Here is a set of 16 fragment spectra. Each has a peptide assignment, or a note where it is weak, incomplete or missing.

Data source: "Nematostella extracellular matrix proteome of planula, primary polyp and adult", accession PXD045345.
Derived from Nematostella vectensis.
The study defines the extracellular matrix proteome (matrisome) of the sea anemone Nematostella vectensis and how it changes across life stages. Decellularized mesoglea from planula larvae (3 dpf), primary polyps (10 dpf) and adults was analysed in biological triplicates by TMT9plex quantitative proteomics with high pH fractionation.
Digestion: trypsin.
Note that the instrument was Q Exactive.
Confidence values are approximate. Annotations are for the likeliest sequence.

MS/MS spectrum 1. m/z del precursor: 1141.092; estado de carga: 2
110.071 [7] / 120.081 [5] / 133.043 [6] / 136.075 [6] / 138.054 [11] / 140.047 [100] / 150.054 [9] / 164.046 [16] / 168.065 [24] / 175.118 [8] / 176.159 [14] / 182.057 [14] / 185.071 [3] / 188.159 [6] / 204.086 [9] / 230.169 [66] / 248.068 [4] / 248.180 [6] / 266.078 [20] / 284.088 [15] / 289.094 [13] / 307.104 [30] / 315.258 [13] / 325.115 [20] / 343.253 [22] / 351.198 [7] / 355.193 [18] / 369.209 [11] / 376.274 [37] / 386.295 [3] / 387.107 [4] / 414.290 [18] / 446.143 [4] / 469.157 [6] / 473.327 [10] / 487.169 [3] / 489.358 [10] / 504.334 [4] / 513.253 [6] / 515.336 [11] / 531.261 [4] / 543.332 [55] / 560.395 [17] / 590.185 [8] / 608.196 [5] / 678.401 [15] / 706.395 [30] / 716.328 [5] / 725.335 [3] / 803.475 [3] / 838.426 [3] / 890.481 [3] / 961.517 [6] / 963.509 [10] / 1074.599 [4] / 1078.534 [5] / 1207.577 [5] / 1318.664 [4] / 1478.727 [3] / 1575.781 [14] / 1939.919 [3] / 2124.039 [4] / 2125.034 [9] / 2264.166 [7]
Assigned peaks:
376.274: y1 +K(tmt)
489.358: y2 +L
560.395: y3 +A
803.475: y5 +NE
963.509: y6 +C(cam)
1078.534: y7 +D
1207.577: y8 +E
1575.781: y12
343.253: b1 +(tmt)-L
414.290: b2 +A
543.332: b3 +E
706.395: b4 +Y
890.481: b6 +PS
961.517: b7 +A
1074.599: b8 +I
1318.664: b10 +ED
315.258: a1
386.295: a2
515.336: a3
678.401: a4
369.209: int. PSAI
133.043: imm. C(cam)
136.075: imm. Y
230.169: tag ion
Ranking:
#1 (tmt)-LAEYPSAIEDC(cam)NEALK(tmt) (99%)

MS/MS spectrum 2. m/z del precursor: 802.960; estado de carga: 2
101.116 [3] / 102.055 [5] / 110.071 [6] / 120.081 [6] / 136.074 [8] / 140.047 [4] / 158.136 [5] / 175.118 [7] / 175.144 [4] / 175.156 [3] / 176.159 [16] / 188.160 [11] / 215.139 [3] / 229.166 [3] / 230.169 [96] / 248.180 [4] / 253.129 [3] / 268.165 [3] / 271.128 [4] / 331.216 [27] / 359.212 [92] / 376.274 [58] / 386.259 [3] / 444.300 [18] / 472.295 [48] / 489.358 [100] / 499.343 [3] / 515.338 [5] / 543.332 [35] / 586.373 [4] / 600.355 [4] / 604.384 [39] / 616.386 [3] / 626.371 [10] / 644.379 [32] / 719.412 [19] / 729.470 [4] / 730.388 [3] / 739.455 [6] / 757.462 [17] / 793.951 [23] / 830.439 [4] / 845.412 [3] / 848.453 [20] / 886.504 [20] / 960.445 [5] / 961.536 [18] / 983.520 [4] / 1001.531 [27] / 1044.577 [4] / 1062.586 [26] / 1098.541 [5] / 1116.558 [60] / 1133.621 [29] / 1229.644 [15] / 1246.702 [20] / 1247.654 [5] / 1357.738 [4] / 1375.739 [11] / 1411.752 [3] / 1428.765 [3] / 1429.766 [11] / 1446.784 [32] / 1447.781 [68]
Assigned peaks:
376.274: y1 +K(tmt)
489.358: y2 +I
604.384: y3 +D
719.412: y4 +D
848.453: y5 +E
961.536: y6 +L
1062.586: y7 +T
1133.621: y8 +A
1246.702: y9 +I
359.212: b1 +(tmt)-E
472.295: b2 +I
543.332: b3 +A
644.379: b4 +T
757.462: b5 +L
886.504: b6 +E
1001.531: b7 +D
1116.558: b8 +D
1229.644: b9 +I
586.373: y3-H2O
830.439: y5-H2O
1044.577: y7-H2O
626.371: b4-H2O
739.455: b5-H2O
983.520: b7-H2O
1098.541: b8-H2O
331.216: a1
444.300: a2
515.338: a3
616.386: a4
729.470: a5
793.951: prec-H2O++
215.139: int. TL
102.055: imm. E
230.169: tag ion
Ranking:
#1 (tmt)-EIATLEDDIK(tmt) (99%)

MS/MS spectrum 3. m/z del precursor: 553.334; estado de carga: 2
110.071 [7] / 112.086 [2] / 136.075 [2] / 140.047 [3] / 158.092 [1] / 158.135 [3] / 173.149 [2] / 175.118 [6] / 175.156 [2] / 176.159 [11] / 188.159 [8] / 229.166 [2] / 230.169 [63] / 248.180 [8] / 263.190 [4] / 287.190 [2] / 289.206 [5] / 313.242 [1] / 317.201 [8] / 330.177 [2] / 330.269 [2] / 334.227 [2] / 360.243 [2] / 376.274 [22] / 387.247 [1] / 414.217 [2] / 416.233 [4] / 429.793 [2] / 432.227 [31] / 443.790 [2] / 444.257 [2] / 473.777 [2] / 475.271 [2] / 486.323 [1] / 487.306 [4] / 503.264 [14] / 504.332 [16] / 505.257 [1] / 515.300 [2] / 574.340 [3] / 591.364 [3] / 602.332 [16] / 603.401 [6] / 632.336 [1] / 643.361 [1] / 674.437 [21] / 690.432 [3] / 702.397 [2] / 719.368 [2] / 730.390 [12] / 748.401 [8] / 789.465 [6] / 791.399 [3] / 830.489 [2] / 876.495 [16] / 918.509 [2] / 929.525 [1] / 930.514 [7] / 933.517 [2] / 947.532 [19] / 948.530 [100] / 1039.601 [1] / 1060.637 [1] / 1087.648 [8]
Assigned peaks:
376.274: y1 +K(tmt)
591.364: y4 +GAS
690.432: y5 +V
287.190: b1 +(tmt)-G
416.233: b2 +E
515.300: b3 +V
643.361: b5 +GA
730.390: b6 +S
574.340: y4-NH3
487.306: a3
702.397: a6
230.169: tag ion
Ranking:
#1 (tmt)-GEVGASK(tmt) (90%)

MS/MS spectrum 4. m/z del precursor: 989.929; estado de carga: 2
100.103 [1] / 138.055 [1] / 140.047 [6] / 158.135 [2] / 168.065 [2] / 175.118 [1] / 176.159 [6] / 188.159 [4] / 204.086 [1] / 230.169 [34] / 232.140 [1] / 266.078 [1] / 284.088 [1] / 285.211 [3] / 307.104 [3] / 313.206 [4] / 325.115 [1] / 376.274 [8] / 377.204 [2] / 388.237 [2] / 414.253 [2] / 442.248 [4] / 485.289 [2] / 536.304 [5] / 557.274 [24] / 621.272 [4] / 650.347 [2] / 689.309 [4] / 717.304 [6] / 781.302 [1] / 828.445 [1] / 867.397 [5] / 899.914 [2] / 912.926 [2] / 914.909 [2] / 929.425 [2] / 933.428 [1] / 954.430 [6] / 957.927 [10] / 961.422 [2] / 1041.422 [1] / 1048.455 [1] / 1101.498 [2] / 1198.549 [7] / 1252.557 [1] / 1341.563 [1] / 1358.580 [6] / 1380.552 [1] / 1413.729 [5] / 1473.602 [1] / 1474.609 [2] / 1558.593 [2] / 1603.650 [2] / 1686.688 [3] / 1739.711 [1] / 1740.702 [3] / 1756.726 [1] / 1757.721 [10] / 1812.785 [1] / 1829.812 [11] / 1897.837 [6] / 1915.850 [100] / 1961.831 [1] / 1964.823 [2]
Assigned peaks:
376.274: y1 +K(tmt)
536.304: y2 +C(cam)
650.347: y3 +N
867.397: y5 +C(cam)G
954.430: y6 +S
1101.498: y7 +F
1198.549: y8 +P
1358.580: y9 +C(cam)
1473.602: y10 +D
377.204: b1 +(tmt)-M(ox)
621.272: b3 +ED
781.302: b4 +C(cam)
1341.563: y9-NH3
442.248: b2-CH4SO
557.274: b3-CH4SO
717.304: b4-CH4SO
961.422: b6-CH4SO
1048.455: b7-CH4SO
957.927: prec-CH4SO++
230.169: tag ion
Ranking:
#1 (tmt)-M(ox)EDC(cam)PFSC(cam)GNC(cam)K(tmt) (90%)

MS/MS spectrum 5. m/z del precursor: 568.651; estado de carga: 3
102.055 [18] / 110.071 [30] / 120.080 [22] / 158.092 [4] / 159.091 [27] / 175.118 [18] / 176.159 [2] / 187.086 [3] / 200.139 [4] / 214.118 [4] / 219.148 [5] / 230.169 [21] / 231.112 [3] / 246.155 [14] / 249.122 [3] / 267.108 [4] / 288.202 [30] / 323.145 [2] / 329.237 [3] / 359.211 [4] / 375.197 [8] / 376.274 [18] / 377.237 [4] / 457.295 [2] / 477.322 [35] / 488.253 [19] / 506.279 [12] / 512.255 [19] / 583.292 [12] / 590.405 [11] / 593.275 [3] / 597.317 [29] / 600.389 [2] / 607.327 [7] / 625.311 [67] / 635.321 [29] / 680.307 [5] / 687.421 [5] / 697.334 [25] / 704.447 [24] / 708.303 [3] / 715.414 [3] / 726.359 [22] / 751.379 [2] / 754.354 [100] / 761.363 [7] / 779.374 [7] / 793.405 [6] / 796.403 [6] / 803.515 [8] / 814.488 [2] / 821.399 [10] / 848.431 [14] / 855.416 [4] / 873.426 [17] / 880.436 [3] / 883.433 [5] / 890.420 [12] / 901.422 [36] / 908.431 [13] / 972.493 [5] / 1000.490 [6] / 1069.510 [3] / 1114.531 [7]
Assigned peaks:
376.274: y1 +K(tmt)
477.322: y2 +T
590.405: y3 +L
704.447: y4 +N
803.515: y5 +V
359.211: b1 +(tmt)-E
488.253: b2 +E
625.311: b3 +H
754.354: b4 +E
901.422: b5 +F
1000.490: b6 +V
1114.531: b7 +N
687.421: y4-NH3
597.317: a3
726.359: a4
873.426: a5
972.493: a6
214.118: int. VN
267.108: int. EH
102.055: imm. E
110.071: imm. H
120.080: imm. F
230.169: tag ion
Ranking:
#1 (tmt)-EEHEFVNLTK(tmt) (99%)

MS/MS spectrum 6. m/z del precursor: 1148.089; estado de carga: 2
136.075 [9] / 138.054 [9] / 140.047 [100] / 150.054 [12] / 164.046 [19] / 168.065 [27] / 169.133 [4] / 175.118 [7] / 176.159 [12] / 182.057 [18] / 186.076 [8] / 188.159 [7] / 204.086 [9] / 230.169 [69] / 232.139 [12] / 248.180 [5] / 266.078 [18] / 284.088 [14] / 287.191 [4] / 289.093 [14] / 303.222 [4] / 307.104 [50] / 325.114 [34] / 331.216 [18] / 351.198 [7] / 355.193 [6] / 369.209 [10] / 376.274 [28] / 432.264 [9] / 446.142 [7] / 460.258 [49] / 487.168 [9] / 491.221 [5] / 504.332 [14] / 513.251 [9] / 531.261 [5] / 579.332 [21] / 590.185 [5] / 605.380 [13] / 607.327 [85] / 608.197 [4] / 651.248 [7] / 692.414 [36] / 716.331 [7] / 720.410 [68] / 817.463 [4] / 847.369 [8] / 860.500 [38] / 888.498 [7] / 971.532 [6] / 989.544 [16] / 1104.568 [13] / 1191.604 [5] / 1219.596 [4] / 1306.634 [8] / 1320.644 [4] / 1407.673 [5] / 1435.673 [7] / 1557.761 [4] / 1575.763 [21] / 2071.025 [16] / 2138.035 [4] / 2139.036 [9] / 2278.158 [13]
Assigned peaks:
376.274: y1 +K(tmt)
504.332: y2 +Q
605.380: y3 +T
692.414: y4 +S
860.500: y6 +PA
989.544: y7 +E
1104.568: y8 +D
1219.596: y9 +D
1320.644: y10 +T
1407.673: y11 +S
1575.763: y13 +PA
331.216: b1 +(tmt)-T
460.258: b2 +E
607.327: b3 +F
720.410: b4 +L
817.463: b5 +P
888.498: b6 +A
1191.604: b9 +STD
1306.634: b10 +D
1435.673: b11 +E
971.532: y7-H2O
1557.761: y13-H2O
303.222: a1
432.264: a2
579.332: a3
369.209: int. LPAS
230.169: tag ion
Ranking:
#1 (tmt)-TEFLPASTDDEPASTQK(tmt) (99%)

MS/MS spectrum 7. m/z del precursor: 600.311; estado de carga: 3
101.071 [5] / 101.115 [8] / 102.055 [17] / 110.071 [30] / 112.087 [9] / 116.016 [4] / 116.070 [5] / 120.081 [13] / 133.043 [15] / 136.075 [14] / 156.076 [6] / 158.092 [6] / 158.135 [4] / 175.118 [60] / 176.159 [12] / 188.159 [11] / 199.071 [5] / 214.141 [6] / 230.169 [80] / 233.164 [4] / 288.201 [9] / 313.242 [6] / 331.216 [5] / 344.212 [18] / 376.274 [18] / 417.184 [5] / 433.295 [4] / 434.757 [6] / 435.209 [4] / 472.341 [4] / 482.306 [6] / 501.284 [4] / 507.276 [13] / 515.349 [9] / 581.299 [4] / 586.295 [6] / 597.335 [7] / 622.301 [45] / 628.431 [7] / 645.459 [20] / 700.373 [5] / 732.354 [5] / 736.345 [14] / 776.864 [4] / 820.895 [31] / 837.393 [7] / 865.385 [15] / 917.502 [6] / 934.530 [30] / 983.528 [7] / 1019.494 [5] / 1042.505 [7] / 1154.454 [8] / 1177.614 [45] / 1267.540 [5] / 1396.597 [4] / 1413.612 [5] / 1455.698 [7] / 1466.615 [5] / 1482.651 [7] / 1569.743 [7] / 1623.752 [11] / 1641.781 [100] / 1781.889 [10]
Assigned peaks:
175.118: y1 +R
645.459: y3 +LK(tmt)
934.530: y5 +C(cam)E
1177.614: y7 +NE
1455.698: y9 +YD
344.212: b1 +(tmt)-N
507.276: b2 +Y
622.301: b3 +D
736.345: b4 +N
865.385: b5 +E
1154.454: b7 +C(cam)E
1267.540: b8 +L
158.092: y1-NH3
515.349: y2-NH3
628.431: y3-NH3
917.502: y5-NH3
837.393: a5
102.055: imm. E
112.087: imm. R-NH3
133.043: imm. C(cam)
136.075: imm. Y
230.169: tag ion
Ranking:
#1 (tmt)-NYDNEC(cam)ELK(tmt)R (99%)

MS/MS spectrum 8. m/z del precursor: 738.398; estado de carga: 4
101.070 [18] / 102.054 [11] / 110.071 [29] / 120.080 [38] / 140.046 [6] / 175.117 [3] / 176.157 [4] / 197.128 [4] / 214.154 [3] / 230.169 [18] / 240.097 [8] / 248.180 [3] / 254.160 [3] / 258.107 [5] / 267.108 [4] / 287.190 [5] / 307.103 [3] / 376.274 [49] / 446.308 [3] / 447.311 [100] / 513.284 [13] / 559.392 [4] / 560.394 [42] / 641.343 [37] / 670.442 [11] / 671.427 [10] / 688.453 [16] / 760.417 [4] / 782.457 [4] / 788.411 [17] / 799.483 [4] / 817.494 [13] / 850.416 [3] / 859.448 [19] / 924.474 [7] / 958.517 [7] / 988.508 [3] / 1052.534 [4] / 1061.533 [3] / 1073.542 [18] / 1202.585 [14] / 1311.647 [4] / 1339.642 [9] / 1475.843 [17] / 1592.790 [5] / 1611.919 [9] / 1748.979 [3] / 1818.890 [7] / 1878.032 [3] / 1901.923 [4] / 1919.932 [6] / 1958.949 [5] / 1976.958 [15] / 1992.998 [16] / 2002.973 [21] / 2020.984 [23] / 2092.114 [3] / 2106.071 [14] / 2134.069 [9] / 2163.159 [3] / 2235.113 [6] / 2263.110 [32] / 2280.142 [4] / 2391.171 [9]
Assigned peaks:
376.274: y1 +K(tmt)
447.311: y2 +A
560.394: y3 +L
688.453: y4 +Q
817.494: y5 +E
1611.919: y12
1748.979: y13 +H
1878.032: y14 +E
2092.114: y16 +VD
2163.159: y17 +A
287.190: b1 +(tmt)-G
513.284: b3 +PE
641.343: b4 +Q
788.411: b5 +F
859.448: b6 +A
958.517: b7 +V
1073.542: b8 +D
1202.585: b9 +E
1339.642: b10 +H
1592.790: b12 +PR
1818.890: b14 +PE
1919.932: b15 +T
2020.984: b16 +T
2134.069: b17 +I
2263.110: b18 +E
2391.171: b19 +Q
670.442: y4-H2O
671.427: y4-NH3
799.483: y5-H2O
988.508: y15-NH3++
1901.923: b15-H2O
2002.973: b16-H2O
760.417: a5
1311.647: a10
1992.998: a16
2106.071: a17
2235.113: a18
240.097: int. EQ-H2O
254.160: int. PR
258.107: int. EQ
267.108: int. EH
101.070: imm. Q
102.054: imm. E
110.071: imm. H
120.080: imm. F
230.169: tag ion
Ranking:
#1 (tmt)-GPEQFAVDEHPRPETTIEQLAK(tmt) (99%)

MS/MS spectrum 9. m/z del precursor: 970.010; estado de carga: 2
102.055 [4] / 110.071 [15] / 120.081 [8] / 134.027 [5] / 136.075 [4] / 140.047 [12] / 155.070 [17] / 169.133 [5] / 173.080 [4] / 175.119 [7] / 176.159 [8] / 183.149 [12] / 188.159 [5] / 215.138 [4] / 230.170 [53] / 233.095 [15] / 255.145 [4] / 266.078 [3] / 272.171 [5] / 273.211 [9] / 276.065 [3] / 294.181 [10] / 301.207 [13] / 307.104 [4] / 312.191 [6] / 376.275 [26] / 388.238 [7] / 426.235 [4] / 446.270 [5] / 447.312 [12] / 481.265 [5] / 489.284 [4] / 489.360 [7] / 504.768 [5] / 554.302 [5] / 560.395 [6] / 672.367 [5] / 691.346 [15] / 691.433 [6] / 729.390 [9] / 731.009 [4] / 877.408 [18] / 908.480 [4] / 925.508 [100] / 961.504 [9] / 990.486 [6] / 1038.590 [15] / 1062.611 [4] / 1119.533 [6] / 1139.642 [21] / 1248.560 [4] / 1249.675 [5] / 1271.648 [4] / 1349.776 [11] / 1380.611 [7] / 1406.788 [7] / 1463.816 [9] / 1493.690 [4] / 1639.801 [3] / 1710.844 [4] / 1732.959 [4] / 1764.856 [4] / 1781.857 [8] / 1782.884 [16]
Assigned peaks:
376.275: y1 +K(tmt)
447.312: y2 +A
560.395: y3 +L
691.433: y4 +M
1062.611: y7 +IEE
301.207: b1 +(tmt)-A
388.238: b2 +S
489.284: b3 +T
691.346: b5 +SD
877.408: b7 +AD
990.486: b8 +I
1119.533: b9 +E
1248.560: b10 +E
273.211: a1
961.504: prec-NH3++
102.055: imm. E
230.170: tag ion
Ranking:
#1 (tmt)-ASTSDADIEEMLAK(tmt) (99%)

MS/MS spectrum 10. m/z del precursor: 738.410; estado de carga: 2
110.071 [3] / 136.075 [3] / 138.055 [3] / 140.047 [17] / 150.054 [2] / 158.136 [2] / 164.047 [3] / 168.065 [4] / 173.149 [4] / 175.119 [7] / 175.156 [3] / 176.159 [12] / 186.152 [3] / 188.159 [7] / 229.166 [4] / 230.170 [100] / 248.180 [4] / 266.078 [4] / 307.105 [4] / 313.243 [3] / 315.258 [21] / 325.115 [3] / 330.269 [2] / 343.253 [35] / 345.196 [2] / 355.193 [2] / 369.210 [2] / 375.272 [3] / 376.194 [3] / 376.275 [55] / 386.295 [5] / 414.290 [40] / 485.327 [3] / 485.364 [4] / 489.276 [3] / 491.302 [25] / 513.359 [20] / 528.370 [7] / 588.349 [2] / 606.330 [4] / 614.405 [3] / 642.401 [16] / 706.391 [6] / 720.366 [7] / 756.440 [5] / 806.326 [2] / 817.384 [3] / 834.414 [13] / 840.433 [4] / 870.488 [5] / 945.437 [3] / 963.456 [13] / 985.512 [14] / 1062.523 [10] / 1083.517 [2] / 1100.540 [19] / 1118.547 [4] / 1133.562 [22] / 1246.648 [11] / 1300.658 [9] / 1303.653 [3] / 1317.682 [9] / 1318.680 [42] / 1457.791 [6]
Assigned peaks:
376.275: y1 +K(tmt)
491.302: y2 +D
606.330: y3 +D
720.366: y4 +N
834.414: y5 +N
963.456: y6 +E
1062.523: y7 +V
1133.562: y8 +A
343.253: b1 +(tmt)-L
414.290: b2 +A
513.359: b3 +V
642.401: b4 +E
756.440: b5 +N
870.488: b6 +N
985.512: b7 +D
1100.540: b8 +D
817.384: y5-NH3
945.437: y6-H2O
1083.517: b8-NH3
315.258: a1
386.295: a2
485.364: a3
614.405: a4
230.170: tag ion
Ranking:
#1 (tmt)-LAVENNDDK(tmt) (99%)

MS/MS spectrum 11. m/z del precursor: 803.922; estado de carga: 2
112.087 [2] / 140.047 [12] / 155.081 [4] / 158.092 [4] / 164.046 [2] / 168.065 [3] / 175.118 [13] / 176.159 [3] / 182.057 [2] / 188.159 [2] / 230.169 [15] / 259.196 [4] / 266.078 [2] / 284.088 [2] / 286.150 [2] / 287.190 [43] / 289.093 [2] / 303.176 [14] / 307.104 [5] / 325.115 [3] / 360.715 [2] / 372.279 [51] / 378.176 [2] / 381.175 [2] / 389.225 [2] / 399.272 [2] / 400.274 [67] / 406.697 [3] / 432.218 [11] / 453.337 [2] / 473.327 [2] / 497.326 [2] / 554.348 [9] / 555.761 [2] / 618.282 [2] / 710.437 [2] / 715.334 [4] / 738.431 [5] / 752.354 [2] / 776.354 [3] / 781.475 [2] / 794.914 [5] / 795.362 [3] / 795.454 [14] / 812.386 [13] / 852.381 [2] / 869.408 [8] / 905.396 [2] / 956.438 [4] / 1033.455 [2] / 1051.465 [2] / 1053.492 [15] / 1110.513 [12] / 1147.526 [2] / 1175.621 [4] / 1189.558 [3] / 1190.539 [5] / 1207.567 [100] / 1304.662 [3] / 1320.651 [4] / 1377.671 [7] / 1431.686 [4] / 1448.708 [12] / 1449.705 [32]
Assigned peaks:
175.118: y1 +R
303.176: y3 +GA
432.218: y4 +E
618.282: y6 +GE
715.334: y7 +P
812.386: y8 +P
406.697: y8++
869.408: y9 +G
956.438: y10 +S
1053.492: y11 +P
1110.513: y12 +G
555.761: y12++
1207.567: y13 +P
1320.651: y14 +L
287.190: b1 +(tmt)-G
400.274: b2 +L
497.326: b3 +P
554.348: b4 +G
738.431: b6 +PS
795.454: b7 +G
1175.621: b11
1304.662: b12 +E
158.092: y1-NH3
286.150: y3-NH3
795.362: y8-NH3
852.381: y9-NH3
1189.558: y13-H2O
1190.539: y13-NH3
259.196: a1
372.279: a2
710.437: a6
794.914: prec-H2O++
155.081: int. PG
381.175: int. PPGE
112.087: imm. R-NH3
230.169: tag ion
Ranking:
#1 (tmt)-GLPGPSGPPGEEGAR (99%)

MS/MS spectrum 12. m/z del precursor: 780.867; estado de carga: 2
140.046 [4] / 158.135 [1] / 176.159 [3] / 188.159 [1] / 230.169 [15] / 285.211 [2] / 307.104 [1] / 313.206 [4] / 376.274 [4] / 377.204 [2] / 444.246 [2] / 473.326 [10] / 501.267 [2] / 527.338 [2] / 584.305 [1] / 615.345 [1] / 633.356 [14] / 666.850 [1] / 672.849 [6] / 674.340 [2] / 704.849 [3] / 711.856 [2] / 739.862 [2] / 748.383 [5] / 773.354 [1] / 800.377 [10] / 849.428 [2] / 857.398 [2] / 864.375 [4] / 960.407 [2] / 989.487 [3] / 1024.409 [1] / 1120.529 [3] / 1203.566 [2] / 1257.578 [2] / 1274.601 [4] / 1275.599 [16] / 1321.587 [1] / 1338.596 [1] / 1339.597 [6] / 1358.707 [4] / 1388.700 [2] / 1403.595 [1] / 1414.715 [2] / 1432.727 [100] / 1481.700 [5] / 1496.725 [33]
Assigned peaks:
376.274: y1 +K(tmt)
473.326: y2 +P
633.356: y3 +C(cam)
748.383: y4 +D
849.428: y5 +T
377.204: b1 +(tmt)-M(ox)
615.345: y3-H2O
1120.529: y8-CH4SO
864.375: b6-CH4SO
1024.409: b7-CH4SO
230.169: tag ion
Ranking:
#1 (tmt)-M(ox)M(ox)GMTDC(cam)PK(tmt) (50%)
#2 (tmt)-M(ox)MGM(ox)TDC(cam)PK(tmt) (40%)
Too few site-determining ions to place the modification firmly.

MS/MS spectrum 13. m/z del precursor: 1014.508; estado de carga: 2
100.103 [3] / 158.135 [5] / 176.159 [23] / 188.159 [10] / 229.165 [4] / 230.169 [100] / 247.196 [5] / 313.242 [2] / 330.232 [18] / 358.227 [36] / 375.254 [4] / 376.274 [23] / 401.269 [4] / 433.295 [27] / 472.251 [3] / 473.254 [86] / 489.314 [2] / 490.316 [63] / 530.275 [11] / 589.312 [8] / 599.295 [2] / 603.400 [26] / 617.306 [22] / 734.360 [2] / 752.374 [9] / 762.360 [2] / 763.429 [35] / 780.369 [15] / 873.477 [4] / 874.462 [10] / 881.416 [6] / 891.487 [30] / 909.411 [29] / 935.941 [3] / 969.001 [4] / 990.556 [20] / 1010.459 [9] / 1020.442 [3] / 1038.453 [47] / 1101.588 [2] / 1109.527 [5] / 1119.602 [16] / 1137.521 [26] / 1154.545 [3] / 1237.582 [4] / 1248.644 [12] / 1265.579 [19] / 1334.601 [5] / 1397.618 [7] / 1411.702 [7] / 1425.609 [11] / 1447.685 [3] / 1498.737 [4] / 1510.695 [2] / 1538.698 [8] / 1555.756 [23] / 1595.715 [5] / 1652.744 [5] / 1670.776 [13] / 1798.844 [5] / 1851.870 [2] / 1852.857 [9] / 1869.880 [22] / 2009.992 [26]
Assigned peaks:
376.274: y1 +K(tmt)
433.295: y2 +G
490.316: y3 +G
358.227: b2 +(tmt)-AG
1538.698: b12
1595.715: b13 +G
1652.744: b14 +G
330.232: a2
230.169: tag ion
Ranking:
#1 (tmt)-AGEMVDRGDNTYGGK(tmt) (85%)
#2 something unlisted (15%)

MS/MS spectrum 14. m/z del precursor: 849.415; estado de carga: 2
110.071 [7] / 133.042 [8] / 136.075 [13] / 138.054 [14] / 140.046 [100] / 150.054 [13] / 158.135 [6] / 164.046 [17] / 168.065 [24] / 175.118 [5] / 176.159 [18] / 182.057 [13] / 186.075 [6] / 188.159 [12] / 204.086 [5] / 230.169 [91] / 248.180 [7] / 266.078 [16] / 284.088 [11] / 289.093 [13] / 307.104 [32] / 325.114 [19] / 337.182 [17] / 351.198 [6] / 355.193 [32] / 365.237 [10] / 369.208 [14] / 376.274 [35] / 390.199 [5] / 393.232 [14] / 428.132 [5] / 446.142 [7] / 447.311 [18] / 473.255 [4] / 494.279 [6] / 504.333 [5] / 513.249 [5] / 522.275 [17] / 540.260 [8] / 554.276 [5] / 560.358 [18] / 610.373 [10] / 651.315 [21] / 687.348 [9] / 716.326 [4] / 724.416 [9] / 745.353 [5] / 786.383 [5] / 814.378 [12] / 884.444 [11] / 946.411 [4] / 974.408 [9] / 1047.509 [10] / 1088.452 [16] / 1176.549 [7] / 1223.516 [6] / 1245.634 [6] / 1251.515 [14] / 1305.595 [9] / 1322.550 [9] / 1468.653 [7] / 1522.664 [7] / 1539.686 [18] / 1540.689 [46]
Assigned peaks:
376.274: y1 +K(tmt)
447.311: y2 +A
610.373: y3 +Y
724.416: y4 +N
884.444: y5 +C(cam)
1047.509: y6 +Y
1176.549: y7 +E
1305.595: y8 +E
393.232: b1 +(tmt)-Y
522.275: b2 +E
651.315: b3 +E
814.378: b4 +Y
974.408: b5 +C(cam)
1088.452: b6 +N
1251.515: b7 +Y
1322.550: b8 +A
365.237: a1
494.279: a2
786.383: a4
946.411: a5
1223.516: a7
133.042: imm. C(cam)
136.075: imm. Y
230.169: tag ion
Ranking:
#1 (tmt)-YEEYC(cam)NYAK(tmt) (99%)

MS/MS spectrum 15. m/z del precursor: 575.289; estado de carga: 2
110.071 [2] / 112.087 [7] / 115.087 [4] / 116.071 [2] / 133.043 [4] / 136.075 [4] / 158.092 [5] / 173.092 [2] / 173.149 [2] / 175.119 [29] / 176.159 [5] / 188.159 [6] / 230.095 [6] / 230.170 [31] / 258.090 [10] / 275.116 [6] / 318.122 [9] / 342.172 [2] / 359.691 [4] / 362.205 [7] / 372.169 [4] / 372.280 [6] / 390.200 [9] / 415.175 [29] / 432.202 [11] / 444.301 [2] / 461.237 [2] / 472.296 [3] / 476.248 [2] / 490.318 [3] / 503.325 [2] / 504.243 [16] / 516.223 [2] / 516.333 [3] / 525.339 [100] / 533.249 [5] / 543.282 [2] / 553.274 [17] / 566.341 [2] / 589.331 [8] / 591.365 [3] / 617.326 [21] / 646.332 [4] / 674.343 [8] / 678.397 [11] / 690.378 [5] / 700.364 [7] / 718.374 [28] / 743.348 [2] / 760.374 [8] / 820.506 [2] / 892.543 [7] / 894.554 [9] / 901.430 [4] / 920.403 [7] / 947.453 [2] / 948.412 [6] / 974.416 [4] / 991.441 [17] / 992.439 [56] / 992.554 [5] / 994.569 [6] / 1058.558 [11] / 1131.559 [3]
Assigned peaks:
175.119: y1 +R
432.202: y3 +PC(cam)
533.249: y4 +T
646.332: y5 +L
760.374: y6 +N
390.200: b1 +(tmt)-C(cam)
504.243: b2 +N
617.326: b3 +L
718.374: b4 +T
158.092: y1-NH3
318.122: y2-NH3
415.175: y3-NH3
516.223: y4-NH3
743.348: y6-NH3
700.364: b4-H2O
362.205: a1
476.248: a2
589.331: a3
690.378: a4
112.087: imm. R-NH3
133.043: imm. C(cam)
230.170: tag ion
Ranking:
#1 (tmt)-C(cam)NLTPC(cam)R (99%)

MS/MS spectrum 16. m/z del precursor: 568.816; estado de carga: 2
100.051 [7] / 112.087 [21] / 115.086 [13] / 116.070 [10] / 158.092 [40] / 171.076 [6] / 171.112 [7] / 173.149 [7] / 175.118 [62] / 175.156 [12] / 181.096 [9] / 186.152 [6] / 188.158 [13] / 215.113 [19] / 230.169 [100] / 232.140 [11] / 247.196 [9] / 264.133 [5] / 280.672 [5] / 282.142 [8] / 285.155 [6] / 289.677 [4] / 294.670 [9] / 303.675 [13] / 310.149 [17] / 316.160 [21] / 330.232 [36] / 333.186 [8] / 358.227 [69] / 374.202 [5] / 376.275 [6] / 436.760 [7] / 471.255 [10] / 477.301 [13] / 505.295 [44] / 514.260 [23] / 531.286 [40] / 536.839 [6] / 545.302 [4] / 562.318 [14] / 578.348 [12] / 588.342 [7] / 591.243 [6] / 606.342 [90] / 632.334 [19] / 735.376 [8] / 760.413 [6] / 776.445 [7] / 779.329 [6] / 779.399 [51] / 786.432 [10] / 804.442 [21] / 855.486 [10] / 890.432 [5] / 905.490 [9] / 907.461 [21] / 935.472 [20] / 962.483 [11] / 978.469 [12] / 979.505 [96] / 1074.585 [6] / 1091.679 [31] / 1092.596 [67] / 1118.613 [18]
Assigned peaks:
175.118: y1 +R
232.140: y2 +G
333.186: y3 +T
531.286: y5 +PT
632.334: y6 +T
779.399: y7 +F
358.227: b1 +(tmt)-Q
505.295: b2 +F
606.342: b3 +T
804.442: b5 +PT
905.490: b6 +T
158.092: y1-NH3
215.113: y2-NH3
316.160: y3-NH3
514.260: y5-NH3
786.432: b5-H2O
330.232: a1
477.301: a2
578.348: a3
776.445: a5
112.087: imm. R-NH3
230.169: tag ion
Ranking:
#1 (tmt)-QFTPTTGR (99%)